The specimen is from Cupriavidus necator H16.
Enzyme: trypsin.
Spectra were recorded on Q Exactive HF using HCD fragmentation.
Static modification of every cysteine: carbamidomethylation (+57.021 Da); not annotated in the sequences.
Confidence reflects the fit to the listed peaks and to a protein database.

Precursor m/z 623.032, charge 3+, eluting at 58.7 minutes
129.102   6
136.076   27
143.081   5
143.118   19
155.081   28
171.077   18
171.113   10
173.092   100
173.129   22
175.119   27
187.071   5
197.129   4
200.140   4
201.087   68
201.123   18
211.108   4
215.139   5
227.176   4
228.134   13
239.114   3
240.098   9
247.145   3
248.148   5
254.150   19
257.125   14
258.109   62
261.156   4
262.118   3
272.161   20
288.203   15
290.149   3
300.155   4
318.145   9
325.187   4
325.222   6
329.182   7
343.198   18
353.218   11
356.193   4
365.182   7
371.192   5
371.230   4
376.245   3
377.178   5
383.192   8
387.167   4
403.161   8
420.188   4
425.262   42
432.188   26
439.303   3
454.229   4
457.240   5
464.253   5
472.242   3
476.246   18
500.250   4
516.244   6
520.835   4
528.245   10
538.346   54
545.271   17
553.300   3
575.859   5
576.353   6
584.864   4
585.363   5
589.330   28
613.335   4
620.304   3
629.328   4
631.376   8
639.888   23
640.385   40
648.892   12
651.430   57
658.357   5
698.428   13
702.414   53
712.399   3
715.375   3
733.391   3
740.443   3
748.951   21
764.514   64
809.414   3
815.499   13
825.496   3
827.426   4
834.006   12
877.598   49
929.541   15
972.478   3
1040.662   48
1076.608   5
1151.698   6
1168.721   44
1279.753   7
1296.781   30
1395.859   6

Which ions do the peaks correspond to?
136.076: Imm-Y; 143.118: int. GL-CO; 171.113: int. GL; 173.092: a2+; 173.129: int. TV-CO; 175.119: y1+; 187.071: int. EG; 197.129: int. LT-H2O; 200.140: int. VQ-CO; 201.087: b2+; 201.123: int. TV; 215.139: int. LT; 227.176: int. LL; 228.134: int. VQ; 240.098: b3-H2O+; 254.150: int. GLT-H2O; 257.125: int. QQ; 258.109: b3+; 272.161: int. GLT; 288.203: y2+; 300.155: int. EGL; 329.182: int. TVQ; 343.198: a4+; 356.193: int. VQQ; 371.192: b4+; 371.230: int. GLTV; 420.188: int. QQY; 425.262: y3+; 439.303: y7++; 454.229: b5-H2O+; 457.240: int. TVQQ; 472.242: b5+; 520.835: y8++; 538.346: y4+; 553.300: b6-H2O+; 576.353: y9-NH3++; 584.864: y9++; 585.363: y9++ 13C; 640.385: y10-NH3++; 648.892: y10++; 651.430: y5+; 698.428: y11++; 740.443: y12-NH3++; 748.951: y12++; 764.514: y6+; 809.414: b8-H2O+; 825.496: y14-NH3++; 827.426: b8+; 834.006: y14++; 877.598: y7+; 972.478: b9-H2O+; 1040.662: y8+; 1151.698: y9-NH3+; 1168.721: y9+; 1279.753: y10-NH3+; 1296.781: y10+; 1395.859: y11+

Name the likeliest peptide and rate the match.
AEGLTVQQYLLLLHIR, 99%

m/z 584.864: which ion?
m/z 584.864 represents y9++, namely the last 9 residues (QYLLLLHIR), charge 2+.

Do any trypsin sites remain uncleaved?
None.